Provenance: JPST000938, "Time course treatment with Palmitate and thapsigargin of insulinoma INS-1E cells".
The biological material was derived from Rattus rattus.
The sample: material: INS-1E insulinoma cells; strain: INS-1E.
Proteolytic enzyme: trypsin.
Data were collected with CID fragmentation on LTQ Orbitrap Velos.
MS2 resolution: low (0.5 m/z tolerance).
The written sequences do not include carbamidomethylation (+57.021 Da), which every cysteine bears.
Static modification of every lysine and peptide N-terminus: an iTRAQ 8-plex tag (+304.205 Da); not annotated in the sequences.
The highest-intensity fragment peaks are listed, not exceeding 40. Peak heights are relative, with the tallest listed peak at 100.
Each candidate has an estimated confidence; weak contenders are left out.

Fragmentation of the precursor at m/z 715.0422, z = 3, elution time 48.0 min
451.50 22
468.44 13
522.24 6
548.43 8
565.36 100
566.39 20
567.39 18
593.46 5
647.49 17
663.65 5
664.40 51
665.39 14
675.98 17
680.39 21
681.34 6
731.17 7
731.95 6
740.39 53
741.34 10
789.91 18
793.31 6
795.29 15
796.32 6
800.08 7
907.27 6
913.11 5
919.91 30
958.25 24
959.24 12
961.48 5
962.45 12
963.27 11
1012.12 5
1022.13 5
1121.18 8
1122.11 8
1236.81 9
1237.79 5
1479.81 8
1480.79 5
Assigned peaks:
y1 +K 451.50
y2 +N 565.36
y3 +V 664.40
y4 +E 793.31
y8++ 593.46
b1 +Y 468.44
b3 +VI 680.39
b4 +D 795.29
b7 +YYD 1236.81
b9++ +GG 675.98
b10 +E 1479.81
b10++ 740.39
b11++ +V 789.91
y2-NH3 548.43
b8++ or y3-NH3 647.49
y2 isotope 566.39
y3 isotope 665.39
b3 isotope 681.34
b4 isotope 796.32
b7 isotope 1237.79
b10 isotope 1480.79
Call: YVIDYYDGGEVNK, probability 99%
Calculated mass: 2142.1095 Da
Mass error: -2.2 ppm
Cleavages seen: 9 of 12
Precursor neutral mass: 2142.105 Da
Residues whose order the peaks leave open: V2-I3, Y6-D7